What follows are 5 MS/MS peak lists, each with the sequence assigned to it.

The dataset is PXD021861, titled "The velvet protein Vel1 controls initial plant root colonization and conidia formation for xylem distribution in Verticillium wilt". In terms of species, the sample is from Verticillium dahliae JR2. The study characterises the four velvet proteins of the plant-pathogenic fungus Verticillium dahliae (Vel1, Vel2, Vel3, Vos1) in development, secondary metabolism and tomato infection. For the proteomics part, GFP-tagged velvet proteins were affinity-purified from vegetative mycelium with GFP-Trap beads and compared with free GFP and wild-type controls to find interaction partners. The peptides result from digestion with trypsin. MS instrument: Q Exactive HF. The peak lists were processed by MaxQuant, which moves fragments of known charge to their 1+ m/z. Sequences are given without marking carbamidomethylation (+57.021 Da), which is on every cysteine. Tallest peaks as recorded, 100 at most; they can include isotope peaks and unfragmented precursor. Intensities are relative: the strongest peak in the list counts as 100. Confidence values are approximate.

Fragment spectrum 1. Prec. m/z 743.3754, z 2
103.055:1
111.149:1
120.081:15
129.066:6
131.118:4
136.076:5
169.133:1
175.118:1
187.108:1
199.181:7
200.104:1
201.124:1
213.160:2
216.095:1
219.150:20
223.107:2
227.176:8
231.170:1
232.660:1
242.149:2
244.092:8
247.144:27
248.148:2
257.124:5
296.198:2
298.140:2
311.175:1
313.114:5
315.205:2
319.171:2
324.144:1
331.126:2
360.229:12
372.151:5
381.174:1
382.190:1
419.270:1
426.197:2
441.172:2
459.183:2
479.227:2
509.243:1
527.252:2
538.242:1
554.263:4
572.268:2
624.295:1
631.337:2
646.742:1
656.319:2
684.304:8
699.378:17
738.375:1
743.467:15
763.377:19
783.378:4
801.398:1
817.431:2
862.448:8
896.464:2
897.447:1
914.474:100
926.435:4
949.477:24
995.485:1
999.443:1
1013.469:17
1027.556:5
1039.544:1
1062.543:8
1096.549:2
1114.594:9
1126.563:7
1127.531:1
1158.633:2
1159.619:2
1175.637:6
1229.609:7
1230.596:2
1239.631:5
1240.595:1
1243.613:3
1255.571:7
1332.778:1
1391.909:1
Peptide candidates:
* GAQDSIPWRDEVL - strong, 90%
Molecular formula: C65H100N18O22; Calculated monoisotopic mass: 1484.7260 Da; Intensity explained: 35%; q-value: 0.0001
Assignments:
m/z 231.170: y2 +VL
m/z 631.337: y5 +RDE
m/z 914.474: y7 +PW
m/z 1027.556: y8 +I
m/z 1114.594: y9 +S
m/z 1229.609: y10 +D
m/z 129.066: b2 +GA
m/z 257.124: b3 +Q
m/z 372.151: b4 +D
m/z 459.183: b5 +S
m/z 572.268: b6 +I
m/z 1255.571: b11
m/z 213.160: y2-H2O
m/z 896.464: y7-H2O
m/z 897.447: y7-NH3
m/z 441.172: b5-H2O
m/z 554.263: b6-H2O
m/z 313.114: QDS-H2O internal
m/z 331.126: QDS internal
m/z 783.378: PWRDEV internal

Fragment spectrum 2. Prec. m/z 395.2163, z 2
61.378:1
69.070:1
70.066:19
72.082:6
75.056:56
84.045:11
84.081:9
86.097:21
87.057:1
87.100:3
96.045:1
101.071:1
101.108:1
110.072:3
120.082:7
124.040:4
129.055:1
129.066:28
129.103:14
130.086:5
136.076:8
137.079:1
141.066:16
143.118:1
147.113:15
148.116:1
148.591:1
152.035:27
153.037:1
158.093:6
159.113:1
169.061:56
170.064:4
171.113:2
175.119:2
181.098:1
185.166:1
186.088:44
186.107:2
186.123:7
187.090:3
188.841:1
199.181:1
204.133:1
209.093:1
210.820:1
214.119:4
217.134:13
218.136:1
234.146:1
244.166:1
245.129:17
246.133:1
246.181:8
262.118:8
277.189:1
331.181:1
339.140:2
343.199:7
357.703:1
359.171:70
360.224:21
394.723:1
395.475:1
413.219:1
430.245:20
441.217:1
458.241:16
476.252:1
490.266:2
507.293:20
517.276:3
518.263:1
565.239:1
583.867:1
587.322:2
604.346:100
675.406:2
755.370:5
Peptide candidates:
* GQPFNVK - very strong, 99%
Molecular formula: C36H56N10O10; Calculated monoisotopic mass: 788.4181 Da; Intensity explained: 68%; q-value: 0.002
Assignments:
m/z 147.113: y1 +K
m/z 246.181: y2 +V
m/z 360.224: y3 +N
m/z 507.293: y4 +F
m/z 604.346: y5 +P
m/z 186.088: b2 +GQ
m/z 129.103: y1-H2O
m/z 130.086: y1-NH3
m/z 343.199: y3-NH3
m/z 490.266: y4-NH3
m/z 587.322: y5-NH3
m/z 169.061: b2-NH3
m/z 158.093: a2
m/z 186.123: NV-CO internal
m/z 214.119: NV internal
m/z 217.134: PF-CO internal
m/z 245.129: PF internal
m/z 262.118: FN internal
m/z 359.171: PFN internal
m/z 458.241: PFNV internal
m/z 70.066: Imm-P
m/z 72.082: Imm-V
m/z 84.045: Imm-Q-NH3
m/z 84.081: Imm-K-NH3
m/z 87.057: Imm-N
m/z 101.071: Imm-Q
m/z 101.108: Imm-K
m/z 120.082: Imm-F
m/z 148.116: y1 iso1
m/z 170.064: b2-NH3 iso1
m/z 187.090: b2 iso1
m/z 218.136: PF-CO internal iso1
m/z 246.133: PF internal iso1

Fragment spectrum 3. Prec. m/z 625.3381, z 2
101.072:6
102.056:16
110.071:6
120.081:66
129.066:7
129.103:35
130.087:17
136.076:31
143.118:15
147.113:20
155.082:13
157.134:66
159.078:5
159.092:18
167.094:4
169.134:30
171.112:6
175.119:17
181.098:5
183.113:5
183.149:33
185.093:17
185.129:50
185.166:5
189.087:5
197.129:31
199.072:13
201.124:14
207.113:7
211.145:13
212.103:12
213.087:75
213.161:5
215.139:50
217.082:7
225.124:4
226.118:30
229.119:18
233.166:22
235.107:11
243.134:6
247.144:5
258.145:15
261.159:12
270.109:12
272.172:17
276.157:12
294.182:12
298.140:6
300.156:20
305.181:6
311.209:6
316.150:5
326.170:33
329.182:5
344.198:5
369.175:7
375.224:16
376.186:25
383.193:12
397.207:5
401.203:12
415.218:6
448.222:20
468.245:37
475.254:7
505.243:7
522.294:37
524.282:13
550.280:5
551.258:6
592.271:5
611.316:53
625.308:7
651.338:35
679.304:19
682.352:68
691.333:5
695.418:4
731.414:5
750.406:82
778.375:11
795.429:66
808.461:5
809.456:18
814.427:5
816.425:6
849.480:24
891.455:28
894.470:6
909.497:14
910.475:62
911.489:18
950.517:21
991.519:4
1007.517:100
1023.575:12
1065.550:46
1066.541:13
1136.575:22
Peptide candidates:
* LADTVVEFVEK - very strong, 99%
Molecular formula: C57H92N12O19; Calculated monoisotopic mass: 1248.6602 Da; Intensity explained: 36%; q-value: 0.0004
Assignments:
m/z 147.113: y1 +K
m/z 276.157: y2 +E
m/z 375.224: y3 +V
m/z 522.294: y4 +F
m/z 651.338: y5 +E
m/z 326.170: y5 2+
m/z 750.406: y6 +V
m/z 849.480: y7 +V
m/z 950.517: y8 +T
m/z 1065.550: y9 +D
m/z 1136.575: y10 +A
m/z 185.129: b2 +LA
m/z 300.156: b3 +D
m/z 401.203: b4 +T
m/z 129.103: y1-H2O
m/z 130.087: y1-NH3
m/z 258.145: y2-H2O
m/z 383.193: b4-H2O
m/z 157.134: a2
m/z 298.140: DTV-H2O internal
m/z 316.150: DTV internal
m/z 376.186: VEF internal
m/z 415.218: DTVV internal
m/z 475.254: VVEF internal
m/z 102.056: Imm-E
m/z 120.081: Imm-F

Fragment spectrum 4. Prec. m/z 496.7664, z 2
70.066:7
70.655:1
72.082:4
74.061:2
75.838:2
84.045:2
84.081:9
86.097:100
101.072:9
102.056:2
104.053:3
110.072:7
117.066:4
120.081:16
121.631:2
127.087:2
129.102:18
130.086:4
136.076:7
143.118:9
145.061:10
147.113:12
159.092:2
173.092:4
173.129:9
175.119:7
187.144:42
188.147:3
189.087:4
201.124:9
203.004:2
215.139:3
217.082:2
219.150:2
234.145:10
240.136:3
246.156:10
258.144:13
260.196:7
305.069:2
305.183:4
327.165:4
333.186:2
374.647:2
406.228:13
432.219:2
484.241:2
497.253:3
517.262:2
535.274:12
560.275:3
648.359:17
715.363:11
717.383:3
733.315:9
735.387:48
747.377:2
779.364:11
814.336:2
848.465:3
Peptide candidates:
* SGLSLETASK - very strong, 99%
Molecular formula: C41H73N11O17; Calculated monoisotopic mass: 991.5186 Da; Intensity explained: 61%; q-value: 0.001
Assignments:
m/z 147.113: y1 +K
m/z 234.145: y2 +S
m/z 305.183: y3 +A
m/z 406.228: y4 +T
m/z 535.274: y5 +E
m/z 648.359: y6 +L
m/z 735.387: y7 +S
m/z 848.465: y8 +L
m/z 145.061: b2 +SG
m/z 258.144: b3 +L
m/z 129.102: y1-H2O
m/z 130.086: y1-NH3
m/z 517.262: y5-H2O
m/z 717.383: y7-H2O
m/z 240.136: b3-H2O
m/z 327.165: b4-H2O
m/z 117.066: a2
m/z 173.092: TA internal
m/z 173.129: LS-CO internal
m/z 201.124: LS internal
m/z 74.061: Imm-T
m/z 84.045: Imm-E-H2O
m/z 84.081: Imm-K-NH3
m/z 86.097: Imm-L/I
m/z 102.056: Imm-E

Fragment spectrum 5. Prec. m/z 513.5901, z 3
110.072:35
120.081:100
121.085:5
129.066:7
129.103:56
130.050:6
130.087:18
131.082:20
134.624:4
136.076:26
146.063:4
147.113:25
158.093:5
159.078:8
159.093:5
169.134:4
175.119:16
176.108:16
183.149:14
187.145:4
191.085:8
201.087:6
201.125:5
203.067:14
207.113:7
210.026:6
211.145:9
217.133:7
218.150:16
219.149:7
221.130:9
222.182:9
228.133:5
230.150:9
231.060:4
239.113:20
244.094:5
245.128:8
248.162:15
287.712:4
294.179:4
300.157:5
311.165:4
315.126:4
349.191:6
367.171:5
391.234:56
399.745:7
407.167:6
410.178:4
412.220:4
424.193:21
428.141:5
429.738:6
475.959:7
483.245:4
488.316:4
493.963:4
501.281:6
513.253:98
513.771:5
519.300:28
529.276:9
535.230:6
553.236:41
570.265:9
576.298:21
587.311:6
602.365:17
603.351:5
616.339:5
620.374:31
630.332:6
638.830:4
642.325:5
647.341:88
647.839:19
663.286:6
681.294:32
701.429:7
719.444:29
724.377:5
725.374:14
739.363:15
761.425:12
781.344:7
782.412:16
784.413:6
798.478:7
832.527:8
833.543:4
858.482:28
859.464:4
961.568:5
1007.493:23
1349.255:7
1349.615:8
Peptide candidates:
* HTQGEQPLEGLMAK - very strong, 99%
Molecular formula: C65H107N19O22S; Calculated monoisotopic mass: 1537.7559 Da; Intensity explained: 28%; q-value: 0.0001
Assignments:
m/z 147.113: y1 +K
m/z 218.150: y2 +A
m/z 349.191: y3 +M
m/z 519.300: y5 +GL
m/z 761.425: y7 +LE
m/z 858.482: y8 +P
m/z 429.738: y8 2+
m/z 239.113: b2 +HT
m/z 367.171: b3 +Q
m/z 424.193: b4 +G
m/z 553.236: b5 +E
m/z 681.294: b6 +Q
m/z 129.103: y1-H2O
m/z 130.087: y1-NH3
m/z 201.125: y2-NH3
m/z 630.332: y6-H2O
m/z 642.325: y12-NH3 2+
m/z 407.167: b4-NH3
m/z 535.230: b5-H2O
m/z 663.286: b6-H2O
m/z 300.157: LEG internal
m/z 110.072: Imm-H